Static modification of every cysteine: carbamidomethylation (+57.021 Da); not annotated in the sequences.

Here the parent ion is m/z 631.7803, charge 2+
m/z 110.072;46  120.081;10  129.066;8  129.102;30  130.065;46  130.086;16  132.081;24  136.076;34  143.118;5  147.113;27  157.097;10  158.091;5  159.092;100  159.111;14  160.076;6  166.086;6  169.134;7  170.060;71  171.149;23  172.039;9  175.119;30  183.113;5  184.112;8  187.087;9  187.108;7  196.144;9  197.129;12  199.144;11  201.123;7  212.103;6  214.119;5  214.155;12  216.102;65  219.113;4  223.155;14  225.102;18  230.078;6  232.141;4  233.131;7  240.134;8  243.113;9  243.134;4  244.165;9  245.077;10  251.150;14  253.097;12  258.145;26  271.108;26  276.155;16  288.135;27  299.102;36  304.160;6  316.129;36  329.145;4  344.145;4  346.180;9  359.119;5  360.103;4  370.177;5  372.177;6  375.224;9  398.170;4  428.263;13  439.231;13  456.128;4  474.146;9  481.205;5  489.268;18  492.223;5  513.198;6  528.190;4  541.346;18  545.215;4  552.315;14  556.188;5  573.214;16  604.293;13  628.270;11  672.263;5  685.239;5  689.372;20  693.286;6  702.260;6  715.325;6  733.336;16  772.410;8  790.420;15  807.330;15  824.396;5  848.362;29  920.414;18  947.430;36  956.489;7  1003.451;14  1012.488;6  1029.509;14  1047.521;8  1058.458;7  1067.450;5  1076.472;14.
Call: WEVDEDNVEK
Reliability: firm
Elemental formula: C54H79N13O22; Intensity explained: 31%; Cleavages seen: 9 of 9; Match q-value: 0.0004; Order not fixed by the main ion series: none
Explained peaks:
159.09: imm(W)
316.13: b2
947.43: y8
129.10: y1-H2O
848.36: y7
147.11: y1
288.14: a2
258.15: y2-H2O
489.27: y4
130.09: y1-NH3
276.16: y2
733.34: y6
1076.47: y9
604.29: y5
375.22: y3
474.15: internal DEDN
1058.46: y9-H2O
715.33: y6-H2O
359.12: internal EDN
329.15: internal DNV
360.10: internal DED
344.15: internal EVD

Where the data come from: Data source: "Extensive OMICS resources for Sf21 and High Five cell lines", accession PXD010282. The study covers Spodoptera frugiperda and Trichoplusia ni. Digestion was done with trypsin. These are deconvoluted peaks, so an ion of higher charge, the precursor included, can appear at its 1+ m/z.